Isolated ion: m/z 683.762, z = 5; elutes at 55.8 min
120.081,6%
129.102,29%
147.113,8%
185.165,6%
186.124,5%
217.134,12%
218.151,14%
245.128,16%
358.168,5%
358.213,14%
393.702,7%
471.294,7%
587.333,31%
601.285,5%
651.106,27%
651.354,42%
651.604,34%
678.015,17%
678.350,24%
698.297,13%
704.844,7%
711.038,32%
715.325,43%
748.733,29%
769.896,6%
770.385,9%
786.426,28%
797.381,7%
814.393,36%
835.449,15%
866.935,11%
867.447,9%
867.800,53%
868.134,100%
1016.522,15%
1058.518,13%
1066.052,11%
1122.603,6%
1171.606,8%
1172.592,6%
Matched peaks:
147.113	y1
218.151	y2
587.333	y10++
866.935	y15++
1016.522	y18++
678.015	y18+++
1066.052	y19++
711.038	y19+++
1122.603	y20++
748.733	y20+++
786.426	y21+++
835.449	y22+++
867.800	y23+++
601.285	b5
715.325	b6
358.168	b6++
814.393	b7
1058.518	b9
1171.606	b10
129.102	y1-H2O
698.297	b6-NH3
217.134	internal-PF-CO
245.128	internal-PF
358.213	internal-PFL
471.294	internal-PFLL
120.081	imm. F
678.350	y18+++ isotope
868.134	y23+++ isotope
Match: VKEDENVPFLLVGNKSDLEDKRQVSVEEAK, probability 90%
Molecular formula: C148H244N40O52; Calculated monoisotopic mass: 3413.7678 Da; Explained intensity: 78%; Bonds covered: 12 of 29; Precursor neutral mass: 3413.774 Da

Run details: The analysed material came from Homo sapiens. Recorded for this sample: extract: whole proteome; method: triplex SILAC (light/medium/heavy), basic reversed-phase fractionation, Q Exactive; silac mix: light DMSO, medium lenalidomide 1 uM, heavy lenalidomide 10 uM; fraction: 03. Proteolysis was carried out with trypsin. Precursor fragmentation: HCD.